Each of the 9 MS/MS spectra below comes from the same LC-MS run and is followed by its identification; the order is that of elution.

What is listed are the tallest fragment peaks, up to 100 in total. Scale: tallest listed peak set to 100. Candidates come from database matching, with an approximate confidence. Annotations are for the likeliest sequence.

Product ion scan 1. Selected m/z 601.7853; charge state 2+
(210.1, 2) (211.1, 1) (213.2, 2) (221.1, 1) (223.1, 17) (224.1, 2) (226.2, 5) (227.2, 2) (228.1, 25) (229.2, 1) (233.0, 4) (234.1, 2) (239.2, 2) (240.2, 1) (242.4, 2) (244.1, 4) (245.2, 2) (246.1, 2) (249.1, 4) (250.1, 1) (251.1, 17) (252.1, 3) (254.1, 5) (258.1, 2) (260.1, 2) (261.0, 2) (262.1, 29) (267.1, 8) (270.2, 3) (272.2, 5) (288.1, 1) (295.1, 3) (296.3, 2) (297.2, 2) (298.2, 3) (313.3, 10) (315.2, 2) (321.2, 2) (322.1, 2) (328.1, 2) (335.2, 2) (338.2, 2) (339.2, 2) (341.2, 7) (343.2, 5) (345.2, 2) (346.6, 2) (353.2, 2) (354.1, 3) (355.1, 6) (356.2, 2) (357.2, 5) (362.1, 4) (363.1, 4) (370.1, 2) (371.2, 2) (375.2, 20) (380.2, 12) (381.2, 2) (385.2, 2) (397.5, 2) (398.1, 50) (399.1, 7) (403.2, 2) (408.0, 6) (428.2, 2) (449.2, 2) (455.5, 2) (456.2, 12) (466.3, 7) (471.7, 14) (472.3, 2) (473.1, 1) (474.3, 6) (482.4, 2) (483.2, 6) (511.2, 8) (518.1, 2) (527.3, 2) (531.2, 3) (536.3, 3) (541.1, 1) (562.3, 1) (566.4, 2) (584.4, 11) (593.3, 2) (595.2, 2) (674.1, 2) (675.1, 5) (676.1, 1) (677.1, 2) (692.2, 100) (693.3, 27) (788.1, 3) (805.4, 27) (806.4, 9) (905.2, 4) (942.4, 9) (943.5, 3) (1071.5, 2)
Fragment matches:
233.0: a2
261.0: b2
346.6: y5++
380.2: b3-H2O
381.2: b3-H2O isotope
398.1: b3
399.1: b3 isotope
466.3: y3
471.7: y7++
483.2: a4
511.2: b4
595.2: y4
692.2: y5
693.3: y5 isotope
805.4: y6
806.4: y6 isotope
942.4: y7
943.5: y7 isotope
1071.5: y8
Sequence: MEHLPEQYR
Chance of being right: 99%
Chemical formula: C52H79N15O16S
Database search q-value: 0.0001

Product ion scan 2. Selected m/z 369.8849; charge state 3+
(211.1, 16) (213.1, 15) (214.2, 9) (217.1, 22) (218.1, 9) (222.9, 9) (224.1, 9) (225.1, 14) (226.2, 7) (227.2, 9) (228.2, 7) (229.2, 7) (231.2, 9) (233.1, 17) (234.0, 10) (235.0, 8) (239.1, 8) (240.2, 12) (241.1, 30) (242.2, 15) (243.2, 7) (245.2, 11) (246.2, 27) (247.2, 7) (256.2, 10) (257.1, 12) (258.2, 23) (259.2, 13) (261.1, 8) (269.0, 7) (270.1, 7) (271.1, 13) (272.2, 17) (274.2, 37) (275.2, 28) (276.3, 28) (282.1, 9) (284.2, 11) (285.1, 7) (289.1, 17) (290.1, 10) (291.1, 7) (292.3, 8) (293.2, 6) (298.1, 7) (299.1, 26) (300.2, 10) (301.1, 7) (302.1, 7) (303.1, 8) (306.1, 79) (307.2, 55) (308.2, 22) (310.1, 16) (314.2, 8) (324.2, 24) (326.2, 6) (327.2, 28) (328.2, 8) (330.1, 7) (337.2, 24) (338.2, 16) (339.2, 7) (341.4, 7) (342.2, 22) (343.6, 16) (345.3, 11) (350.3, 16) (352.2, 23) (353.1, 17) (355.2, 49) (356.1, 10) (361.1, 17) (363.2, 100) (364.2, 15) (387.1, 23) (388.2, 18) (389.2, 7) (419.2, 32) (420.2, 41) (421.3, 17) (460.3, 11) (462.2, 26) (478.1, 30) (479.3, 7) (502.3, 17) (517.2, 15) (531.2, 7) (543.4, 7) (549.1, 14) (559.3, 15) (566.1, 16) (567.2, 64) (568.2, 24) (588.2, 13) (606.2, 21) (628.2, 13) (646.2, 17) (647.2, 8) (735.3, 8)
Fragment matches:
276.3: y2
327.2: a3
355.2: b3
356.1: b3 isotope
363.2: y3
364.2: y3 isotope
462.2: y4
502.3: b4
559.3: b5
606.2: y6
Sequence: KLIFGSVSEK
Chance of being right: 99%
Chemical formula: C51H86N12O15
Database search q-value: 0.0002

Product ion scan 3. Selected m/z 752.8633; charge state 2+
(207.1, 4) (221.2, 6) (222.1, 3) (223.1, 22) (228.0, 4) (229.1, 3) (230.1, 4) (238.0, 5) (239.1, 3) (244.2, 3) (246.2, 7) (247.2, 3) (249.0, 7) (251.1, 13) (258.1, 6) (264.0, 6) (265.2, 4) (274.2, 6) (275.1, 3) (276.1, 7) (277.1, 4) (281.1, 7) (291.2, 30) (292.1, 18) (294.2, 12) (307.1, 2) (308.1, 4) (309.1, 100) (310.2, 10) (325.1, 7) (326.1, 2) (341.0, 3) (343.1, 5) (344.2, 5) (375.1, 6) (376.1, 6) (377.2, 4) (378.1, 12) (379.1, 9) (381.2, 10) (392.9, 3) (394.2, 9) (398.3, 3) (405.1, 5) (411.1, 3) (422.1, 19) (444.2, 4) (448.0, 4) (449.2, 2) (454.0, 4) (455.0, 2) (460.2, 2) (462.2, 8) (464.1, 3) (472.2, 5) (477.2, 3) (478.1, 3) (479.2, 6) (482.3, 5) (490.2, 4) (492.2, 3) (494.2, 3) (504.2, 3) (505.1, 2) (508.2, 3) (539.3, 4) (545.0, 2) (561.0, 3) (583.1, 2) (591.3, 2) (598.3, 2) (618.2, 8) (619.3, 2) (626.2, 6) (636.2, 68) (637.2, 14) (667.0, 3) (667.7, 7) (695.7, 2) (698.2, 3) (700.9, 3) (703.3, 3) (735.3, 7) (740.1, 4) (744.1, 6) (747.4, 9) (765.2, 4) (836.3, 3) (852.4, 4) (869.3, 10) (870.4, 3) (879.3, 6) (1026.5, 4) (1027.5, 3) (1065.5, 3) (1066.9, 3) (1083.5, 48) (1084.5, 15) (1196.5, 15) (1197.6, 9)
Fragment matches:
276.1: y2-H2O
281.1: a3
291.2: b3-H2O
294.2: y2
309.1: b3
381.2: y3
394.2: a4
405.1: b4-NH3
422.1: b4
462.2: b5-NH3
479.2: b5
482.3: y4
539.3: y5
598.3: a6
626.2: b6
636.2: y6
637.2: y6 isotope
747.4: y7-H2O
852.4: b8-NH3
869.3: b8
870.4: b8 isotope
879.3: y8
1026.5: y9
1027.5: y9 isotope
1065.5: y10-H2O
1083.5: y10
1084.5: y10 isotope
1196.5: y11
1197.6: y11 isotope
Sequence: NGHIGFNEPGTSFK
Chance of being right: 99%
Chemical formula: C67H97N19O21
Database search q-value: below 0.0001

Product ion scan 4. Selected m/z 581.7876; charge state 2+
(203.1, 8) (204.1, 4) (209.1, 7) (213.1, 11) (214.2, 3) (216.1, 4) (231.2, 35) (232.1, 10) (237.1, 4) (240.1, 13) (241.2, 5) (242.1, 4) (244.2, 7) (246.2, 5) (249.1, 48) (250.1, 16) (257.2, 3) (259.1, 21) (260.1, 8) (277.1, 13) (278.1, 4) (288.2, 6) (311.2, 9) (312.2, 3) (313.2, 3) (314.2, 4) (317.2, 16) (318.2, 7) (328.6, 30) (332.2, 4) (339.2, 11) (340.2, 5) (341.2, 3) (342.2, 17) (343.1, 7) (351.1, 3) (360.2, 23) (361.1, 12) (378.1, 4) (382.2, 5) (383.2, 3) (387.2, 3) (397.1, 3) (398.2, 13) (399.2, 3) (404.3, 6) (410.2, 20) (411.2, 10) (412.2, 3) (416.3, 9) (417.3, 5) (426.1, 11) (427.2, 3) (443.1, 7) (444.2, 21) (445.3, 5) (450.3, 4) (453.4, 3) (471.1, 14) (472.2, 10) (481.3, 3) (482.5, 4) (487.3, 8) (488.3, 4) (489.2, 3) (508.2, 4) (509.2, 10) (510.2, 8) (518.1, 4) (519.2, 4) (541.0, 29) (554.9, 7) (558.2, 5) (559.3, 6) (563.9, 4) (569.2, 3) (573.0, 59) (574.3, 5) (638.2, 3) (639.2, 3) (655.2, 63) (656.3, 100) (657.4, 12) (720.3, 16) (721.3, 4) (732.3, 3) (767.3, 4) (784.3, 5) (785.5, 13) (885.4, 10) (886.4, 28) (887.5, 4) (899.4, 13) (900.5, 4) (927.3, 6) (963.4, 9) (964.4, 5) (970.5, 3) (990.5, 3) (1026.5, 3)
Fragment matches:
240.1: b3-NH3
257.2: b3
288.2: y2
387.2: y3
426.1: b4-NH3
443.1: b4
444.2: y4
445.3: y4 isotope
720.3: y6
721.3: y6 isotope
963.4: y8
964.4: y8 isotope
Sequence: QAGWM[+15.9949]EGVIR
Chance of being right: 90%
Chemical formula: C50H79N15O15S
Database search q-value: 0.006

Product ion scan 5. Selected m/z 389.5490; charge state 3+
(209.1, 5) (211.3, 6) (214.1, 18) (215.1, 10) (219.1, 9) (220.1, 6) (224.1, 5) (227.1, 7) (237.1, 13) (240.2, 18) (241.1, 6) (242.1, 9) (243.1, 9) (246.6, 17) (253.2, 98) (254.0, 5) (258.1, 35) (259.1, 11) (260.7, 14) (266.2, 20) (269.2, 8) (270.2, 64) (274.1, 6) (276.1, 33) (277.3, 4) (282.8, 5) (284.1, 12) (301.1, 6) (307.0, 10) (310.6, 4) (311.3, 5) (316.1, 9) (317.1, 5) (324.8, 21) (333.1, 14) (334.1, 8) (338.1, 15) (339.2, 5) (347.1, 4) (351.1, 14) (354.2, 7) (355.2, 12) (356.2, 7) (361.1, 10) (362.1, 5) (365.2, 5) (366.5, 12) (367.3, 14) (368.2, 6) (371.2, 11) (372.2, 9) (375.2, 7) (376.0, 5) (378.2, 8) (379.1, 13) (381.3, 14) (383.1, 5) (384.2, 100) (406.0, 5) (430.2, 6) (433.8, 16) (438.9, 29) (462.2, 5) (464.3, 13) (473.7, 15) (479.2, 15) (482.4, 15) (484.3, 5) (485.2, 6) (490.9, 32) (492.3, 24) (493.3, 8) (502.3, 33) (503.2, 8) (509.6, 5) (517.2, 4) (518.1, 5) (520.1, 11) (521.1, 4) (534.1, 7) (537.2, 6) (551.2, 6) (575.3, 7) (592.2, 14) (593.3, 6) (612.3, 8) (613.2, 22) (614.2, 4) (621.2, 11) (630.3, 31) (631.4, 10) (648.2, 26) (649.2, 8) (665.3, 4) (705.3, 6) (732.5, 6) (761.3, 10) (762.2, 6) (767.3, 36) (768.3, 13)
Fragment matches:
269.2: b4++
276.1: y2
301.1: b2
333.1: b5++
371.2: y3-H2O
384.2: y6++
433.8: y7++
490.9: y8++
502.3: y4
503.2: y4 isotope
537.2: b4
630.3: y5
631.4: y5 isotope
665.3: b5
767.3: y6
768.3: y6 isotope
Sequence: WNVHQLLEK
Chance of being right: 99%
Chemical formula: C54H83N15O14
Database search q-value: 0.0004

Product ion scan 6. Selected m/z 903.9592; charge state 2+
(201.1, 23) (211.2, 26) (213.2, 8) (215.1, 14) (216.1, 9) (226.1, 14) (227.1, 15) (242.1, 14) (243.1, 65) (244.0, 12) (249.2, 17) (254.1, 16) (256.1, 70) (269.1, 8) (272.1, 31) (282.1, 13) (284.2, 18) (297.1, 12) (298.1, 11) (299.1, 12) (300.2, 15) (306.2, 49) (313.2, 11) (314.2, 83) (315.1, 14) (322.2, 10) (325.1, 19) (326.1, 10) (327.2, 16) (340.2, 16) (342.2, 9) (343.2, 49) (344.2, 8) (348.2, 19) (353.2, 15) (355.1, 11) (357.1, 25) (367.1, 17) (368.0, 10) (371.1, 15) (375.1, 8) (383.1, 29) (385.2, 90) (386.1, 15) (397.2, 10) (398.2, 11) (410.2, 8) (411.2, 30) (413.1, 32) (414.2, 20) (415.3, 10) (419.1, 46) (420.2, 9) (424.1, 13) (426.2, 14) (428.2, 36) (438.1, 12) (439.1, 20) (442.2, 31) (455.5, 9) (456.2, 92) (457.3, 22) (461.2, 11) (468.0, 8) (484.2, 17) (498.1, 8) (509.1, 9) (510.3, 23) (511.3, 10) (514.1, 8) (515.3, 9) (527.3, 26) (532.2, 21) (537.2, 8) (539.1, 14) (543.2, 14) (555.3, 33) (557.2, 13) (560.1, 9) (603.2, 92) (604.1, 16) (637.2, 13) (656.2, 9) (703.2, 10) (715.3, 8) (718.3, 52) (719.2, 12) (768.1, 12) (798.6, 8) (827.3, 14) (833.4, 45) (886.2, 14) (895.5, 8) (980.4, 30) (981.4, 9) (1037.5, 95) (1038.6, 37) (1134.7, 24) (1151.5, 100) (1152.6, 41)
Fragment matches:
256.1: b3
306.2: y2
367.1: b4-H2O
385.2: b4
386.1: b4 isotope
419.1: y3
420.2: y3 isotope
428.2: a5
456.2: b5
457.3: b5 isotope
515.3: y4-NH3
527.3: a6
532.2: y4
537.2: b6-H2O
555.3: b6
603.2: y5
604.1: y5 isotope
656.2: b7
718.3: y6
719.2: y6 isotope
827.3: b9
833.4: y7
980.4: y8
981.4: y8 isotope
1037.5: y9
1038.6: y9 isotope
1151.5: y10
1152.6: y10 isotope
Sequence: AALEAVTNGFDDALIMR
Chance of being right: 99%
Chemical formula: C78H127N21O26S
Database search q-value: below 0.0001

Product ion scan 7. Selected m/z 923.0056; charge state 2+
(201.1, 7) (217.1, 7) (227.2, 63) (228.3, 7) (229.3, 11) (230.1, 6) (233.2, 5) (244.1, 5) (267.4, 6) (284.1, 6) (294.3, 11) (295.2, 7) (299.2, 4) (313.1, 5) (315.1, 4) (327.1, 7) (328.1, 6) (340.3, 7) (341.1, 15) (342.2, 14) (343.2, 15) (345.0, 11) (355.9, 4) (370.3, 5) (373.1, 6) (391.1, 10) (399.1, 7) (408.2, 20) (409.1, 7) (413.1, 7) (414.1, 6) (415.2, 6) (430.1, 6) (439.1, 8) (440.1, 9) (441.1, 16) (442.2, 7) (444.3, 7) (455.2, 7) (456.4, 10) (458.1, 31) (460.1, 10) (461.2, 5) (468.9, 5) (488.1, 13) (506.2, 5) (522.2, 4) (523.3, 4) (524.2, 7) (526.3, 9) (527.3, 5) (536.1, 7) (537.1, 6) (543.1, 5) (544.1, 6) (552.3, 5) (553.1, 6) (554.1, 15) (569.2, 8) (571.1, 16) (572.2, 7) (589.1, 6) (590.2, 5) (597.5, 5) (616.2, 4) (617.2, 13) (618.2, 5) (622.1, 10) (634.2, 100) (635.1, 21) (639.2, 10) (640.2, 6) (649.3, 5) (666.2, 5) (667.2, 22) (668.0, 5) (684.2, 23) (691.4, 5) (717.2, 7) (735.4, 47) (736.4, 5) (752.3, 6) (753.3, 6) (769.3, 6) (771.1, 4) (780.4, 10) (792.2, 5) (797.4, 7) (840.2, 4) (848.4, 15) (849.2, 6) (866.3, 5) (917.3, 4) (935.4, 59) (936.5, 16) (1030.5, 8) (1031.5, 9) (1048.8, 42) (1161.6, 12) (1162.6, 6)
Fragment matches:
227.2: b2
294.3: y2
340.3: b3
391.1: y3-NH3
408.2: y3
409.1: y3 isotope
455.2: b4
552.3: b5-NH3
569.2: b5
617.2: y5-NH3
618.2: y5-NH3 isotope
634.2: y5
635.1: y5 isotope
667.2: b6-NH3
668.0: b6-NH3 isotope
684.2: b6
735.4: y6
736.4: y6 isotope
769.3: a7
780.4: b7-NH3
797.4: b7
848.4: y7
849.2: y7 isotope
917.3: y8-H2O
935.4: y8
936.5: y8 isotope
1030.5: y9-H2O
1031.5: y9-NH3
1048.8: y9
1161.6: y10
1162.6: y10 isotope
Sequence: LLIDNDLLSLTPENFK
Chance of being right: 99%
Chemical formula: C84H137N19O27
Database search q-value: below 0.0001

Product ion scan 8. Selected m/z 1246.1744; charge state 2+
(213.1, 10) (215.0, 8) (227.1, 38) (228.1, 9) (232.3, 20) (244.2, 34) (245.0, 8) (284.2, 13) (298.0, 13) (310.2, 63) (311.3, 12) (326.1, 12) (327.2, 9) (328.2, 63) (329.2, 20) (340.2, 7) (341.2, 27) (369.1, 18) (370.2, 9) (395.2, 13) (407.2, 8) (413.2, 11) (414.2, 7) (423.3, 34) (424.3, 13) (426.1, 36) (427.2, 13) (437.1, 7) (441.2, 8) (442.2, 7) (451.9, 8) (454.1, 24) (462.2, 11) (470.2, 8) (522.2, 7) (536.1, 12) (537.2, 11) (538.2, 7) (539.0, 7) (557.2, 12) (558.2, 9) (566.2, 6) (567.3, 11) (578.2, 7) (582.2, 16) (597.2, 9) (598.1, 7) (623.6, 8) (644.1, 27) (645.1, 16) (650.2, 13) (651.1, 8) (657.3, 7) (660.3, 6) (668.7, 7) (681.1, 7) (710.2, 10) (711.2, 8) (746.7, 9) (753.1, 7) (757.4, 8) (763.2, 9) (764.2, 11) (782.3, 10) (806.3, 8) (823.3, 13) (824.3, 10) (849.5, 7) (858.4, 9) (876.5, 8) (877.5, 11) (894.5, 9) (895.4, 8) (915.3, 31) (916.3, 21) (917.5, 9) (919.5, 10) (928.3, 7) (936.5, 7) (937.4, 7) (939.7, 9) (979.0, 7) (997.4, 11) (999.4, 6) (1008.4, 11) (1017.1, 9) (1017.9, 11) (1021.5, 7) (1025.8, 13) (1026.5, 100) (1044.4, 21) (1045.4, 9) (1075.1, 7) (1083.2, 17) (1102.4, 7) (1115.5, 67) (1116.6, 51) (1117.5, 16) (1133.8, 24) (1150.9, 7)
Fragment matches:
215.0: y2-NH3
227.1: b2
232.3: y2
310.2: b3-H2O
328.2: b3
369.1: y3
413.2: a4
423.3: b4-H2O
424.3: b4-H2O isotope
426.1: y4
427.2: y4 isotope
441.2: b4
557.2: y5
644.1: y6
757.4: y7
763.2: b7-H2O
858.4: y8
876.5: b8-H2O
877.5: b8-NH3
894.5: b8
915.3: y9
916.3: y9 isotope
1026.5: y19++ or y10-H2O
1044.4: y10
1045.4: y10 isotope
1115.5: y11
1116.6: y11 isotope
Sequence: LLTLPENIQQLIAEGTLSMGHGR
Chance of being right: 99%
Chemical formula: C108H183N31O34S
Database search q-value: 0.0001

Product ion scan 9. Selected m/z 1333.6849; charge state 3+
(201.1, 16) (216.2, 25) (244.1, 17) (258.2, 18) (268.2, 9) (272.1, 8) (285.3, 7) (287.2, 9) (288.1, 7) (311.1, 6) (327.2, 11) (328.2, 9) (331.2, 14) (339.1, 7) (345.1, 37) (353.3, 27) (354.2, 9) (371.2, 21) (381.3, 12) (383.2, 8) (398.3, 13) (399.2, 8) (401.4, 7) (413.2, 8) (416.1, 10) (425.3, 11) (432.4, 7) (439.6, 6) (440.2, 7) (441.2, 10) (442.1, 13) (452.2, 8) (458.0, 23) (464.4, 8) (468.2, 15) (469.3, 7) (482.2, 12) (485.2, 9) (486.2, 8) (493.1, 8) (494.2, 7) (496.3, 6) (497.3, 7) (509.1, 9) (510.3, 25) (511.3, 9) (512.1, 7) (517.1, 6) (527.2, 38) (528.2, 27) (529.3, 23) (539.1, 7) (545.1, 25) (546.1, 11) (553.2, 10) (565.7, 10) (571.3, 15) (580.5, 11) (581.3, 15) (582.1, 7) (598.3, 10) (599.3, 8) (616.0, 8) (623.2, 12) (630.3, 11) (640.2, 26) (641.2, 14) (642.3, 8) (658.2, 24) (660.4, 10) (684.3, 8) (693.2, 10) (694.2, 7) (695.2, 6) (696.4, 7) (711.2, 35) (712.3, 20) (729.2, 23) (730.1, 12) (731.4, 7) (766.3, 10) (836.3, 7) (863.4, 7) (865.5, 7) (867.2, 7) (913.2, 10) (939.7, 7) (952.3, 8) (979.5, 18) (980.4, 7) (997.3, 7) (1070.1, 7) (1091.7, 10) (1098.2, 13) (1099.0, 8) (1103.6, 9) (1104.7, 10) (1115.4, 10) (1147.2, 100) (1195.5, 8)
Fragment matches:
201.1: b2
244.1: y2
331.2: y3
353.3: y6++
416.1: b4
527.2: b5-H2O
545.1: b5
546.1: b5 isotope
640.2: b6-H2O
641.2: b6-H2O isotope
658.2: b6
660.4: y11++
711.2: b7-H2O
712.3: b7-H2O isotope
729.2: b7
730.1: b7 isotope
939.7: b9
1098.2: y19++
1103.6: y9
Sequence: SLSQELAPLGITVNAVNPGPTDSTWMTDEIRNFLSPK
Chance of being right: 90%
Chemical formula: C176H280N46O58S
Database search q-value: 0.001

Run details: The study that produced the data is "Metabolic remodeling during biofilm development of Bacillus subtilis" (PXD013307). Origin (species): Bacillus subtilis subsp. subtilis NCIB 3610 = ATCC 6051 = DSM 10. Recorded for this sample: strain: NCIB 3610; material: pellicle biofilm cells; time: 32 h. The enzyme used for digestion was trypsin. Fragmentation used: HCD. Expect fragment mass errors of up to 0.5 m/z.